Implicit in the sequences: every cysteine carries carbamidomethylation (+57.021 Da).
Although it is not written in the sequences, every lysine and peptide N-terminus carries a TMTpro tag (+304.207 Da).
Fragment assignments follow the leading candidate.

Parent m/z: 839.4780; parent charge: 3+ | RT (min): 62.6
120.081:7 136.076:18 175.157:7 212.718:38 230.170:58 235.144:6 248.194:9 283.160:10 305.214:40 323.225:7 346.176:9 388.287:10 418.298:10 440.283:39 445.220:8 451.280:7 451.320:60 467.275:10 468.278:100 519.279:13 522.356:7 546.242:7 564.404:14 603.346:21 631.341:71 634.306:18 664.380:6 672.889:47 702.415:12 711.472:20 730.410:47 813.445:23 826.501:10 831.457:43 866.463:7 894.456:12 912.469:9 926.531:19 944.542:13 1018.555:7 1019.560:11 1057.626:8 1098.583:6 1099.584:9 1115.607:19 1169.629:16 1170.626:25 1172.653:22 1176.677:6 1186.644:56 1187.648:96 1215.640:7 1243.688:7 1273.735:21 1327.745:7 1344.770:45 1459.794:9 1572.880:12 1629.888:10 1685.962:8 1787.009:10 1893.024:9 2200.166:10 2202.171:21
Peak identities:
451.32,y(1) +K
564.40,y(2) +I
711.47,y(3) +F
826.50,y(4) +D
1176.68,y(7) +GHR
1273.74,y(8) +P
1344.77,y(9) +A
672.89,y(9)(2+)
1459.79,y(10) +D
1572.88,y(11) +I
1685.96,y(12) +I
1787.01,y(13) +T
468.28,b(1) +Y
631.34,b(2) +Y
730.41,b(3) +V
831.46,b(4) +T
944.54,b(5) +I
1057.63,b(6) +I
1172.65,b(7) +D
1243.69,b(8) +A
1327.75,y(9)-NH3
664.38,y(9)-NH3(2+)
813.45,b(4)-H2O
926.53,b(5)-H2O
440.28,a(1)
603.35,a(2)
702.42,a(3)
120.08,imm F
136.08,imm Y
305.21,intact tag
Shortlist: {"YYVTIIDAPGHRDFIK": "99%"}
Mass error: +1.5 ppm
Measured neutral mass: 2515.412 Da
Stretches of unproven order: G10-R12

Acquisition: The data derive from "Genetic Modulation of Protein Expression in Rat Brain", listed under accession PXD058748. Sample source (organism): Rattus norvegicus. Experimental condition: material: whole brain. Protease for the digest: trypsin. How were the spectra acquired? On Orbitrap Fusion, using HCD.